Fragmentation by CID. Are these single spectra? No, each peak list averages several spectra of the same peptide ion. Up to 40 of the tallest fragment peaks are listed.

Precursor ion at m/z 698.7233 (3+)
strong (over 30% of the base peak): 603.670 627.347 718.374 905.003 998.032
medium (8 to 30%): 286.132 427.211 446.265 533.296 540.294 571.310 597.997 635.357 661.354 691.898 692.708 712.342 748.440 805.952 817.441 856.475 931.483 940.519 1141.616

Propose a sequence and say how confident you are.
#1 VDAPTDLLKPINVGQSSALR - 0.99

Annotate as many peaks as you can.
- y17+++, 603.670
- y17++, 905.003
- y7+, 718.374
- y18+++, 627.347
- y19++, 998.032
- y16++, 856.475
- y18++, 940.519
- y5+, 533.296
- y11+, 1141.616
- y15++, 805.952
- y6+, 661.354
- y12++, 635.357
- y13++, 691.898
- y8+, 817.441
- y11++, 571.310
- y9+, 931.483
- p-H2O+++, 692.708
- b3+, 286.132
- int PTDLL, 540.294
- y14++, 748.440
- y4+, 446.265
- b7+, 712.342
- int PTDL, 427.211